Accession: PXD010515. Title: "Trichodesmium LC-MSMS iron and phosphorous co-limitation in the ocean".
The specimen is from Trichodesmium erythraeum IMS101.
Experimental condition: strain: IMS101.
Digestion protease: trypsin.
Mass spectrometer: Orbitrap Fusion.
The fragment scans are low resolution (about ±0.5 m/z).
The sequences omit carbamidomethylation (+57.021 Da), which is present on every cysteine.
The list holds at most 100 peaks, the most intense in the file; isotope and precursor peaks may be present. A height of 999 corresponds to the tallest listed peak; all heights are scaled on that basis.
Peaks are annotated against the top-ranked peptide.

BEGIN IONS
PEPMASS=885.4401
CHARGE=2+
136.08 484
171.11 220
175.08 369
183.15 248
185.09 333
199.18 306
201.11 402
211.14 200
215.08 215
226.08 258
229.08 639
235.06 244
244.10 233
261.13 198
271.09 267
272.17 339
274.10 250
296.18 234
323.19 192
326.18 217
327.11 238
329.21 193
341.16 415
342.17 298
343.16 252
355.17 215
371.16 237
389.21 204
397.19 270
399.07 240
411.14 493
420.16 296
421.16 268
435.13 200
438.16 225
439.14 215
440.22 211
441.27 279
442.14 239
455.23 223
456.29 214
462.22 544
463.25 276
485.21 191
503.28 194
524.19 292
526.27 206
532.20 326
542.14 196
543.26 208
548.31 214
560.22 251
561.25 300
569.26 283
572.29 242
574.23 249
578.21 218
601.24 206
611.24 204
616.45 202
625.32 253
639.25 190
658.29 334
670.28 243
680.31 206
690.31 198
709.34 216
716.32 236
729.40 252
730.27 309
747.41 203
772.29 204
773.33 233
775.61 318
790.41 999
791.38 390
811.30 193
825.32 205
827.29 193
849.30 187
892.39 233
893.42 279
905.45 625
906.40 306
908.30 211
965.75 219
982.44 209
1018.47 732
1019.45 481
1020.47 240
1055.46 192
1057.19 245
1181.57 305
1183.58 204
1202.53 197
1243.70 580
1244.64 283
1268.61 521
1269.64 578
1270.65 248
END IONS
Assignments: 175.08 y1 +R; 462.22 y4 +SSI; 561.25 y5 +V; 790.41 y7 +QT; 905.45 y8 +D; 1018.47 y9 +I; 1181.57 y10 +Y; 1268.61 y11 +S; 229.08 b2 +ID; 342.17 b3 +I; 543.26 y5-H2O; 211.14 b2-H2O; 201.11 a2; 136.08 Imm-Y; 791.38 y7 isotope; 906.40 y8 isotope; 1019.45 y9 isotope
Best hit: IDICSYIDQTVSSIR - 99%
Molecular formula: C75H124N20O27S; Calculated mass: 1768.8666 Da; Mass error: -0.5 ppm; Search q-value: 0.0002; Source protein: Uncharacterized protein (Tery_4175, Q10X43); Precursor neutral mass: 1768.866 Da